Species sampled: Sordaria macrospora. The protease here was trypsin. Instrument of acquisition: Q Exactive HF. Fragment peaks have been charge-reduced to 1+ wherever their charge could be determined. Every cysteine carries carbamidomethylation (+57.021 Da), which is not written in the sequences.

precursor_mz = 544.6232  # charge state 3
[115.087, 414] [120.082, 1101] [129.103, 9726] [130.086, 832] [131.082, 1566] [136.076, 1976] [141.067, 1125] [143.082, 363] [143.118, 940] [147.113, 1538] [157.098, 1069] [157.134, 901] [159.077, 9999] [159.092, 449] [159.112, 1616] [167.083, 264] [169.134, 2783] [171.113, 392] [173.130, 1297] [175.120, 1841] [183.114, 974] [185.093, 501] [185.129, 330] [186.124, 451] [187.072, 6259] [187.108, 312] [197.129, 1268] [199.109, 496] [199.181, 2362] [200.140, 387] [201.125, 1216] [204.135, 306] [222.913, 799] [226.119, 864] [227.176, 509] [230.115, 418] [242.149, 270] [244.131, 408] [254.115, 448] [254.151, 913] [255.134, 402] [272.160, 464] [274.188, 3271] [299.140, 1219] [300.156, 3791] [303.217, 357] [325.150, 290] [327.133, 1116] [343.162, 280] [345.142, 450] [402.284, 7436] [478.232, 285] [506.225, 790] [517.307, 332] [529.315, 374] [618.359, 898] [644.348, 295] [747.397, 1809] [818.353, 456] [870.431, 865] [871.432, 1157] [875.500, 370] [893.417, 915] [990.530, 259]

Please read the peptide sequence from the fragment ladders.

The precursor's neutral mass is 1630.848 Da, given m/z 544.6232 and charge 3+.

y ions: C-terminus first, starting mass water plus a proton (19.018):
y1 147.113: +128.095 = K
y2 303.217: +156.104 = R
y3 402.284: +99.067 = V
y4 517.307: +115.023 = D
y5 618.359: +101.052 = T
y6 747.397: +129.038 = E
y7 875.500: +128.103 = K
y8 990.530: +115.030 = D
Beyond the last y ion, up to the whole peptide (MH+): 641.33 = residues left unassigned

In the b series, reading runs from the N-terminus and begins at a proton (1.007):
b? 187.072: +186.065 = possibly W, or A + D, or E + G
b? 300.156: +113.084 = L/I

Between the cleavages of b 300.156 and y 990.530, by the precursor mass: 342.18 = possibly R + W

That gives [186.065 Da]L[342.18 Da]DKETDVRK; these steps do not settle the rest. Read L as L or I.

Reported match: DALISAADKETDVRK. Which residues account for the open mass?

Gap 186.065 -> DA (186.064)
Gap 342.18 -> ISAA (342.190)
The whole peptide comes to 1630.853 Da, against 1630.848 measured.

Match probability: 99%
Ions assigned: [(147.11, "y1"), (303.22, "y2"), (402.28, "y3"), (517.31, "y4"), (618.36, "y5"), (747.40, "y6"), (875.50, "y7"), (990.53, "y8"), (187.07, "b2"), (300.16, "b3"), (129.10, "y1-H2O"), (130.09, "y1-NH3"), (159.08, "a2"), (272.16, "a3"), (230.12, "int SAA"), (345.14, "int SAAD")]